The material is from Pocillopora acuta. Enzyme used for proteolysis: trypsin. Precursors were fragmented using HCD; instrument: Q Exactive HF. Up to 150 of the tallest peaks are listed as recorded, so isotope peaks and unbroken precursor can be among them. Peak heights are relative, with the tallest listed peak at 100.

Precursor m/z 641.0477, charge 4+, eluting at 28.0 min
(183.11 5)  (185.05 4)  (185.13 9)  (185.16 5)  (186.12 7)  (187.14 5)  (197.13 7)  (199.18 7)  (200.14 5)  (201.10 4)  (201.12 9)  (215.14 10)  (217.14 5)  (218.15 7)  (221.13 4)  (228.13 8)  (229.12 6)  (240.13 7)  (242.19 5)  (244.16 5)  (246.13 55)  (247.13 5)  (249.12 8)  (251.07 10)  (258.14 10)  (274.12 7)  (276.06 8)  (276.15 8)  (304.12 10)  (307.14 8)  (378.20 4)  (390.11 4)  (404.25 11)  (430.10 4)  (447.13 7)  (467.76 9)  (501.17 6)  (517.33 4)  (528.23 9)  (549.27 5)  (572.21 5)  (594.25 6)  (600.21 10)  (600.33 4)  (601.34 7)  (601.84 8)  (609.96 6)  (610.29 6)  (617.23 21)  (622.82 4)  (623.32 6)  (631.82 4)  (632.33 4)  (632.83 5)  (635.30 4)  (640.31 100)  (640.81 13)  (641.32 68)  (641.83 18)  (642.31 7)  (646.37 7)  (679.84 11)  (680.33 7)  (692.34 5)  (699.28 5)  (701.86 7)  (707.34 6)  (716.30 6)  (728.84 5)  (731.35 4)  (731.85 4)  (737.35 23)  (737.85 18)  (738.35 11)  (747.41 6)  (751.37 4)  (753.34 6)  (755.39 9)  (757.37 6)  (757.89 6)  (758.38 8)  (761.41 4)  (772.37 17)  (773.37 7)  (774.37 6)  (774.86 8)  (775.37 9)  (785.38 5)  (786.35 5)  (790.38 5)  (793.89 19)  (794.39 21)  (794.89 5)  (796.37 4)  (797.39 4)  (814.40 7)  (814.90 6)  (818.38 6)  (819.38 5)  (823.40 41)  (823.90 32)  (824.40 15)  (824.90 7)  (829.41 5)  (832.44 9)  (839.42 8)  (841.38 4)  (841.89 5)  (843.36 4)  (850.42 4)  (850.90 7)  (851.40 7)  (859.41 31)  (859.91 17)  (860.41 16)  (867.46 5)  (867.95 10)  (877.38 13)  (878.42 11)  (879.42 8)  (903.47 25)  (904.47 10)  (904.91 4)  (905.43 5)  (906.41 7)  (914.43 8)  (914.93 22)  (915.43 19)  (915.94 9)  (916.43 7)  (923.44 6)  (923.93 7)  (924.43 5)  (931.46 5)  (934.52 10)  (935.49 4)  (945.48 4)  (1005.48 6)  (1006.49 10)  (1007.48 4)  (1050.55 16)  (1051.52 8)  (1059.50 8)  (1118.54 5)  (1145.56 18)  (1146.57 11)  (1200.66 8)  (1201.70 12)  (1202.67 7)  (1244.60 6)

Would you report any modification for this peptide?
Yes, the peptide is modified: carbamidomethylation on C3.

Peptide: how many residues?
Its length is 23 residues.

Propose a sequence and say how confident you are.
AVC[Carbamidomethyl]DNGVQMIDNGHFAADEIKEK
Confidence: firm

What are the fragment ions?
258.14 y2-H2O; 276.15 y2; 390.11 int. C[Carbamidomethyl]DN; 404.25 y3; 447.13 int. C[Carbamidomethyl]DNG; 517.33 y4; 600.21 b6-NH3; 617.23 b6; 622.82 y11 2+; 623.32 y11 2+ 13C; 646.37 y5; 679.84 y12 2+; 699.28 b7-NH3; 716.30 b7; 728.84 y13-NH3 2+; 737.35 y13 2+; 737.85 y13 2+ 13C; 738.35 y13 2+ 13C2; 761.41 y6; 785.38 y14-NH3 2+; 793.89 y14 2+; 794.39 y14 2+ 13C; 794.89 y14 2+ 13C2; 832.44 y7; 850.42 y15-H2O 2+; 850.90 y15-NH3 2+; 851.40 y15-NH3 2+ 13C; 859.41 y15 2+; 859.91 y15 2+ 13C; 860.41 y15 2+ 13C2; 903.47 y8; 904.47 y8 13C; 914.43 y16-H2O 2+; 914.93 y16-NH3 2+; 915.43 y16-NH3 2+ 13C; 915.94 y16-NH3 2+ 13C2; 916.43 y16-NH3 2+ 13C3; 923.44 y16 2+; 923.93 y16 2+ 13C; 924.43 y16 2+ 13C2; 1050.55 y9